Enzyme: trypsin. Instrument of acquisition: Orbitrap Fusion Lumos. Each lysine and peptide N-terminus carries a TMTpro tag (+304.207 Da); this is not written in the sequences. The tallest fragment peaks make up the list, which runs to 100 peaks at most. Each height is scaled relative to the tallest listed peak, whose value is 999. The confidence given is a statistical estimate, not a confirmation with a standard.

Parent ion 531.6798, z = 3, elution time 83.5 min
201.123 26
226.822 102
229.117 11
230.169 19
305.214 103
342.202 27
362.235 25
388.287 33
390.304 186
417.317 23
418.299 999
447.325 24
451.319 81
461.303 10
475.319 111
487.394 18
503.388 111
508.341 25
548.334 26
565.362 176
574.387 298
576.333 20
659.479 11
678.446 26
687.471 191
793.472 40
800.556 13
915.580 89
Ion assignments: 305.21 (tag ion), 342.20 (internal LLD), 362.24 (b1), 447.33 (a2), 451.32 (y1), 475.32 (b2), 548.33 (y2-NH3), 565.36 (y2), 574.39 (b3), 659.48 (a4), 678.45 (y3), 687.47 (b4), 793.47 (y4), 800.56 (b5), 915.58 (b6)
Possible sequences: {"GIVLLDINK": "99%"}
PTMs: only the fixed ones; Theoretical neutral mass: 1592.0158 Da; Error: +1.1 ppm; Share of listed intensity explained: 44%; Backbone bonds with an ion: 8 of 8; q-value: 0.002; Measured neutral mass: 1592.018 Da; Stretches of unproven order: none